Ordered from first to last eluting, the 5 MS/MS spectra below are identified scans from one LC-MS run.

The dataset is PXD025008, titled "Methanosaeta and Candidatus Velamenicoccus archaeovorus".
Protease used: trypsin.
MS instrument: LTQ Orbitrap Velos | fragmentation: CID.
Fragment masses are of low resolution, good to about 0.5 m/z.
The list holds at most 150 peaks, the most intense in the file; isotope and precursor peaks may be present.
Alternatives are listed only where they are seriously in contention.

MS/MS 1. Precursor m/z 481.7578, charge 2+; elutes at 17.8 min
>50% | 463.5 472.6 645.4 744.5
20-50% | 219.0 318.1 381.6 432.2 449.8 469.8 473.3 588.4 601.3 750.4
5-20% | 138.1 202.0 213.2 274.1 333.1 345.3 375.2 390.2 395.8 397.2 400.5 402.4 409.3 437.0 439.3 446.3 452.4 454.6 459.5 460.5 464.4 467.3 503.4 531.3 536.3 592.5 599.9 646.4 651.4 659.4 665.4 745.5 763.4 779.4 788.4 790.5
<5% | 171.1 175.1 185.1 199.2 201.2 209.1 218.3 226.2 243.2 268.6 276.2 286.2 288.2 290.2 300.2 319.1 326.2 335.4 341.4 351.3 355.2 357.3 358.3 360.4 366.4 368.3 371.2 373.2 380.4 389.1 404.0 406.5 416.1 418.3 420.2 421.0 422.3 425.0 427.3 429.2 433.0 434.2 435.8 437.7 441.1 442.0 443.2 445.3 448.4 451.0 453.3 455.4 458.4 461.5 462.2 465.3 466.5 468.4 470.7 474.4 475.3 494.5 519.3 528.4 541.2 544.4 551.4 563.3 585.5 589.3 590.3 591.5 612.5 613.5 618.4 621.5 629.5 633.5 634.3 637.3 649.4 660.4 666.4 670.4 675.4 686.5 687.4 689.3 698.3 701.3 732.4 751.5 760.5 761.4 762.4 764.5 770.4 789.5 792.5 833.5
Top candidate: AM[Oxidation]VGGVSAVR (prob. 0.99)
Share of listed intensity explained: 40%; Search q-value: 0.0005; Stretches of unproven order: G5-S7
Fragment ions:
175.1,y1
219.0,b2
274.1,y2
300.2,b3-H2O
318.1,b3
345.3,y3
375.2,b4
432.2,b5 or y4
446.3,y9++
472.6,p-H2O++
531.3,y5 or b6
588.4,y6
589.3,y6 M+1
645.4,y7
646.4,y7 M+1
689.3,b8
744.5,y8
745.5,y8 M+1
770.4,b9-H2O
788.4,b9
789.5,b9 M+1

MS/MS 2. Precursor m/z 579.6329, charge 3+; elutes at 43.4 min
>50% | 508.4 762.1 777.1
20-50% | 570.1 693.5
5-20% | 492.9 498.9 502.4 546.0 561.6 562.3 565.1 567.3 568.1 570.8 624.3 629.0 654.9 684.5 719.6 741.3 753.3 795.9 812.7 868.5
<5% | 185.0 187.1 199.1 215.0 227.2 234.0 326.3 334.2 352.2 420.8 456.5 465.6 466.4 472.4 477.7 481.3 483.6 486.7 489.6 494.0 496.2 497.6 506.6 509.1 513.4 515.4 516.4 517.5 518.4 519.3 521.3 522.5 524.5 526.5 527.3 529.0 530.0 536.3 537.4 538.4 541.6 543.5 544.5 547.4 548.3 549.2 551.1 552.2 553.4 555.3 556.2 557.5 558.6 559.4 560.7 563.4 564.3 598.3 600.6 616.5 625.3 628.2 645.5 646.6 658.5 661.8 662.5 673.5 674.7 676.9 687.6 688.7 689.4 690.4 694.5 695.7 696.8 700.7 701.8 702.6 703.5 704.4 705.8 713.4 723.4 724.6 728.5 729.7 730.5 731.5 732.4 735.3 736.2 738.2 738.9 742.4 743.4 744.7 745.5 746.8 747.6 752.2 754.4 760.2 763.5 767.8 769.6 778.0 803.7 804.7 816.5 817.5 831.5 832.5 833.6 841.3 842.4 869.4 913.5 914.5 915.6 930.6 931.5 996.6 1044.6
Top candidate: TLHEFIKDESGFVSK (prob. 0.99)
Share of listed intensity explained: 39%; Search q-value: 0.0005; Stretches of unproven order: T1-L2, G11-K15
Fragment ions:
187.1,a2
352.2,b3
498.9,y9++
508.4,y13+++
537.4,y5
538.4,y5 M+1
555.3,y10++
624.3,y6
625.3,y6 M+1
628.2,b5
629.0,y11++
693.5,y12++
723.4,b6-H2O
741.3,b6
742.4,b6 M+1
753.3,y7
754.4,y7 M+1
762.1,y13++
868.5,y8

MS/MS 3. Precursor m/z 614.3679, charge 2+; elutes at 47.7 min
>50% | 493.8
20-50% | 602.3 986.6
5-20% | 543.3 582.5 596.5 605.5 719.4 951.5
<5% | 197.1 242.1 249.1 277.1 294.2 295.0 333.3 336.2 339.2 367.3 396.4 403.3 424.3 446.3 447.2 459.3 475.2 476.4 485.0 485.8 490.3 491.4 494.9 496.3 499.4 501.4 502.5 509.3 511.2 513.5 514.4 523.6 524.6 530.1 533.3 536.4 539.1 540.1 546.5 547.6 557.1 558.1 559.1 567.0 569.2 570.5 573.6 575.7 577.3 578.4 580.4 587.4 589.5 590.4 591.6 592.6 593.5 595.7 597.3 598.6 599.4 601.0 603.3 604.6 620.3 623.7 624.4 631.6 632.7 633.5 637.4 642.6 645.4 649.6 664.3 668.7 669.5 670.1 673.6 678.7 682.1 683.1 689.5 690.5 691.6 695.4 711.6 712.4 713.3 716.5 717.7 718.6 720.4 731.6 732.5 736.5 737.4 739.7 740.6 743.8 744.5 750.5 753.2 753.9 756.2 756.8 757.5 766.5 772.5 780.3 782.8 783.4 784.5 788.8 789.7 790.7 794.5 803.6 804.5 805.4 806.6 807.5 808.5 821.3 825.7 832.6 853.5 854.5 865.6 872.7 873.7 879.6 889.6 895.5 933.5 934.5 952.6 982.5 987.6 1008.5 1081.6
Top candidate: AAVPGLVSSLSVK (prob. 0.99)
Share of listed intensity explained: 51%; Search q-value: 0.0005; Stretches of unproven order: P4-L6, V7-S8, S9-K13
Fragment ions:
242.1,b3
493.8,y10++
509.3,b6
543.3,y11++
602.3,y6-H2O
605.5,p-H2O++
695.4,b8
719.4,y7
720.4,y7 M+1
986.6,y10
987.6,y10 M+1

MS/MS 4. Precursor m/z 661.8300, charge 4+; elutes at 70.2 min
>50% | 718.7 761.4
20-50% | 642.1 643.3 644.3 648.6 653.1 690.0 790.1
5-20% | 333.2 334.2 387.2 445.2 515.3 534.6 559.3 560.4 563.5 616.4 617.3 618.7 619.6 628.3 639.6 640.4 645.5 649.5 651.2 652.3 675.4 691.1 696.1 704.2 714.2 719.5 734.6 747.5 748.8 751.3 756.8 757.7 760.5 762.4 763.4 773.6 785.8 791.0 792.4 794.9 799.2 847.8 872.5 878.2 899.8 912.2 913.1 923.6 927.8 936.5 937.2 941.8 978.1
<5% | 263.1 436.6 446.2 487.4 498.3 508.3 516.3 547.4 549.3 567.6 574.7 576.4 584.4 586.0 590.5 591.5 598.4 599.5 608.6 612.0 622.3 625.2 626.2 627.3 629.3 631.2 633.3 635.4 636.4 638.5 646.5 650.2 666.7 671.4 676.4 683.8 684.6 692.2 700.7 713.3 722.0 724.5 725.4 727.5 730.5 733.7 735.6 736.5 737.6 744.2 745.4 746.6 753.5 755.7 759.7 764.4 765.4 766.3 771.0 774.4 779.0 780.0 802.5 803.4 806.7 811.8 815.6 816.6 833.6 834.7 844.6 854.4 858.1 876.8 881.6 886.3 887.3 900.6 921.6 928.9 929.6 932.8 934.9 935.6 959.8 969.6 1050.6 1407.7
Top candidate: MGGISGPYPDSDTAGIGPVVLTPEWK (prob. 0.90)
Share of listed intensity explained: 17%; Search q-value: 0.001; Stretches of unproven order: M1-Y8, P9-S11, T13-A14, G15-I16, G17-V19, L21-T22, P23-E24, W25-K26
Fragment ions:
333.2,y2
559.3,y4
563.5,y10++
643.3,y5-NH3
648.6,y12++
734.6,y14++
760.5,b16++
763.4,b8
764.4,b8 M+1
773.6,y6
774.4,y6 M+1
792.4,y15++
872.5,y7
878.2,b19-H2O++
927.8,b20-H2O++

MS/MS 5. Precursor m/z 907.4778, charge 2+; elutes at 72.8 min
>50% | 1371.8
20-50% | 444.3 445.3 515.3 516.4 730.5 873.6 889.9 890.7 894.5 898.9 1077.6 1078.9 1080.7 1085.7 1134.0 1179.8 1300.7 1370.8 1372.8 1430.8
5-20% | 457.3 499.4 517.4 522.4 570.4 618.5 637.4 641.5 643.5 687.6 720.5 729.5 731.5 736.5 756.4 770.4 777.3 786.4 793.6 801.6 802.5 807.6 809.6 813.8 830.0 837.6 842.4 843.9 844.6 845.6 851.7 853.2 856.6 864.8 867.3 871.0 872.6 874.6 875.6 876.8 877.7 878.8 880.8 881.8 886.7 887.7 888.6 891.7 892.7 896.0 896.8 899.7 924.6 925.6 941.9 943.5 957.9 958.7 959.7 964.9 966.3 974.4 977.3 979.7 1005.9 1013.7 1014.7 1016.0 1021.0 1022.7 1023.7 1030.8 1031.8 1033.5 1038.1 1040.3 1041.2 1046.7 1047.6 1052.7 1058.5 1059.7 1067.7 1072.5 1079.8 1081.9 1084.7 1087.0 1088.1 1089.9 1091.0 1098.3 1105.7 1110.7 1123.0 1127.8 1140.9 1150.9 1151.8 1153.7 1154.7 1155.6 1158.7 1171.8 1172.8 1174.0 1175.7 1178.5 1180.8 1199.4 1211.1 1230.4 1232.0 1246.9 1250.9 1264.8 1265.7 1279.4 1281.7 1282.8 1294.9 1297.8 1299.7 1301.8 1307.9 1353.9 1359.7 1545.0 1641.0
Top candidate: TLLEEAVWAASQAPTAR (prob. 0.90)
Share of listed intensity explained: 14%; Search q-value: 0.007; Stretches of unproven order: T1-E4, E5-V7, P14-R17
Fragment ions:
444.3,y4
457.3,b4
515.3,y5
643.5,y6
730.5,y7
756.4,b7
801.6,y8
872.6,y9
1084.7,b10
1153.7,b11-H2O
1281.7,b12-H2O
1282.8,b12-H2O M+1
1299.7,b12
1353.9,b13-NH3
1370.8,b13